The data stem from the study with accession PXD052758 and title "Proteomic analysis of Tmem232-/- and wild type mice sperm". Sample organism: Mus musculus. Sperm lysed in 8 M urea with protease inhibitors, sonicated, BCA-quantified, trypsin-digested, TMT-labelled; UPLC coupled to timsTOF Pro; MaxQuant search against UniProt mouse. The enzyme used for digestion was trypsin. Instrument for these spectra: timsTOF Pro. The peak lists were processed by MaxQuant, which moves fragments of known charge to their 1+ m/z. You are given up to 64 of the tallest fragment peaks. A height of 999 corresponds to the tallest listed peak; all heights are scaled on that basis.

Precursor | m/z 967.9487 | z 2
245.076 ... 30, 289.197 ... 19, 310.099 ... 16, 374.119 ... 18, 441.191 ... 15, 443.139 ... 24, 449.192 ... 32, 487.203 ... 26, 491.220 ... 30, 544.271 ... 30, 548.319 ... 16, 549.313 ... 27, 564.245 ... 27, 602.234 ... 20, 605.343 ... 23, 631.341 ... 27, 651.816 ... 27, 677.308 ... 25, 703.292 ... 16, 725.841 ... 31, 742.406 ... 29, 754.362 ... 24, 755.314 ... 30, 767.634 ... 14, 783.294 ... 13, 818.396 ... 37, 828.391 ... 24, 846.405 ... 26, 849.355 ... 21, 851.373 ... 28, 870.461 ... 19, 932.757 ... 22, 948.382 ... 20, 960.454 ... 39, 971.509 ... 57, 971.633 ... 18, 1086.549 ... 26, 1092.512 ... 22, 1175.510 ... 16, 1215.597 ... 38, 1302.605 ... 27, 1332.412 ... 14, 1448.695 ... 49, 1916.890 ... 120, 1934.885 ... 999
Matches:
1. EDEIFSQDTQHGPYLR, 0.90
Formula: C84H123N23O30; Cleavages seen: 9 of 15; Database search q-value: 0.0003; Source protein: Radial spoke head protein 6 homolog A (Rsph6a, Q8CDR2); Residues whose order the peaks leave open: E1-D2, F5-Q7, P13-R16
Ion assignments:
245.076 ... 30 b2, 289.197 ... 19 none, 310.099 ... 16 none, 374.119 ... 18 b3, 441.191 ... 15 none, 443.139 ... 24 none, 449.192 ... 32 none, 487.203 ... 26 b4, 491.220 ... 30 none, 544.271 ... 30 none, 548.319 ... 16 y4, 549.313 ... 27 none, 564.245 ... 27 none, 602.234 ... 20 none, 605.343 ... 23 y5, 631.341 ... 27 none, 651.816 ... 27 none, 677.308 ... 25 none, 703.292 ... 16 b6-H2O, 725.841 ... 31 none, 742.406 ... 29 y6, 754.362 ... 24 none, 755.314 ... 30 none, 767.634 ... 14 none, 783.294 ... 13 none, 818.396 ... 37 none, 828.391 ... 24 none, 846.405 ... 26 none, 849.355 ... 21 b7, 851.373 ... 28 none, 870.461 ... 19 y7, 932.757 ... 22 none, 948.382 ... 20 none, 960.454 ... 39 none, 971.509 ... 57 y8, 971.633 ... 18 none, 1086.549 ... 26 y9, 1092.512 ... 22 none, 1175.510 ... 16 none, 1215.597 ... 38 none, 1302.605 ... 27 none, 1332.412 ... 14 none, 1448.695 ... 49 y12, 1916.890 ... 120 none, 1934.885 ... 999 precursor